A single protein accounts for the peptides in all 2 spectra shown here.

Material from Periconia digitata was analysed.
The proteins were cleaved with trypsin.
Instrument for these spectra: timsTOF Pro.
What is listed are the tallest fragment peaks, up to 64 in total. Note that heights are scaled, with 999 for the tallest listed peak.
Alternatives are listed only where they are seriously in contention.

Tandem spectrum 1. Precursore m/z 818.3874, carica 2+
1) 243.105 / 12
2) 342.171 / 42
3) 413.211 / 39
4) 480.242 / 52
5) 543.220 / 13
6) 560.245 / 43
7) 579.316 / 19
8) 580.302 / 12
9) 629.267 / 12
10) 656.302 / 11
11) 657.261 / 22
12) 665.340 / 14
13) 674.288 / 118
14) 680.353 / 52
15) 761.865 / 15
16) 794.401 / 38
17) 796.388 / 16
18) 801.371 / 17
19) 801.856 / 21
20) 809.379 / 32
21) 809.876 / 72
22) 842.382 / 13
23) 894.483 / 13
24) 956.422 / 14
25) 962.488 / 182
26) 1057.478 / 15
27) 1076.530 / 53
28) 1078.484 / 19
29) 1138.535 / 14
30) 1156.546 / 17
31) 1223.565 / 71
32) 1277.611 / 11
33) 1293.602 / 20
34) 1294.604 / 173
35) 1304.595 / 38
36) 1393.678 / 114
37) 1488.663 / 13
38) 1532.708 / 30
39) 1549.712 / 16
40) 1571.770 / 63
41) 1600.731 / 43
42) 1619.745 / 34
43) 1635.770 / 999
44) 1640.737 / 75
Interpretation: NQVAM[Oxidation]NPANTVFDAK (confident)
Peak labels:
1635.770  parent
962.488  y9
1294.604  y12
674.288  b6
1393.678  y13
809.876  parent-17^2
1223.565  y11
1076.530  y10
480.242  y4
680.353  y6
560.245  b5
342.171  b3
413.211  b4
794.401  y7
809.379  parent-18^2
657.261  b6-17
579.316  y5
1156.546  b11
1057.478  b10
1138.535  b11-18
956.422  b9
842.382  b8
543.220  b5-17
243.105  b2

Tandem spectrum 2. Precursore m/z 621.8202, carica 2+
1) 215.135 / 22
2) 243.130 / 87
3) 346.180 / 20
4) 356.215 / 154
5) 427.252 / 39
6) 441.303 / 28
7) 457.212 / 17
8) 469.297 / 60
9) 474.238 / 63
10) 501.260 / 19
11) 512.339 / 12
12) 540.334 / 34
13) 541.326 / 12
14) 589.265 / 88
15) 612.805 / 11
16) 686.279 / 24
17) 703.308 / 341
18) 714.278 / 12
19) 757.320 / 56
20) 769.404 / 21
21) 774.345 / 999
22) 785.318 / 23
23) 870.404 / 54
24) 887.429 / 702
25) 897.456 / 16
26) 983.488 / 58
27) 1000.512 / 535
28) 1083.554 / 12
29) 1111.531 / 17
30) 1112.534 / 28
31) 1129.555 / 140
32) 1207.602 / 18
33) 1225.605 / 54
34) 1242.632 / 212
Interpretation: IEIIANDQGNR (confident)
Peak labels:
774.345  y7
887.429  y8
1000.512  y9
703.308  y6
1242.632  parent
356.215  b3
1129.555  y10
589.265  y5
243.130  b2
474.238  y4
469.297  b4
983.488  y9-17
757.320  y7-17
870.404  y8-17
427.252  internal EIIA
540.334  b5
1112.534  y10-17
441.303  a4
686.279  y6-17
215.135  a2
769.404  b7
346.180  y3
1111.531  y10-18
457.212  y4-17
897.456  b8
512.339  a5

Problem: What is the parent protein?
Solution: Heat shock protein 70 (PDIGIT_LOCUS3499, A0A9W4XRU6).

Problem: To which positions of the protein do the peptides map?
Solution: IEIIANDQGNR (24-34), NQVAMNPANTVFDAK (55-69).

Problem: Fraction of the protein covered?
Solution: 26 of 651 amino acid residues (4%).